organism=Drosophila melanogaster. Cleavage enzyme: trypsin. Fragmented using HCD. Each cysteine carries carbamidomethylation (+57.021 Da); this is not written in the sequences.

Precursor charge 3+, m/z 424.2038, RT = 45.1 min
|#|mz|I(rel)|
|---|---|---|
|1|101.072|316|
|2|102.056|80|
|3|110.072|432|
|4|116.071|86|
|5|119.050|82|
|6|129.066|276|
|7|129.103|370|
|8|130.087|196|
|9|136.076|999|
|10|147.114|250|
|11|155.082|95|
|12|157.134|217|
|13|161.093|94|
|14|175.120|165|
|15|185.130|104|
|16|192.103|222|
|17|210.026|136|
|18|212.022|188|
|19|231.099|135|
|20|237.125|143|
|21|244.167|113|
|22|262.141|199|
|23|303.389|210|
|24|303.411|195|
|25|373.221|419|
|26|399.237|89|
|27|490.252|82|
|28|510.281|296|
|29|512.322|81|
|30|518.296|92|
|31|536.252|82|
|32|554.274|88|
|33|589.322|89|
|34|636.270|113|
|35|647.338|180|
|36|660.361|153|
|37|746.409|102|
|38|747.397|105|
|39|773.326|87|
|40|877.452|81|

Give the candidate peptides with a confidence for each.
1) YTEMVHHPTR: probable, 90%

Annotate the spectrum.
{"immonium E": 102.056, "immonium H": 110.072, "immonium Y": 136.076, "y1": 175.120, "a2": 237.125, "y3": 373.221, "y4": 510.281, "y9^2": 554.274, "y5": 647.338, "y6": 746.409, "y7": 877.452}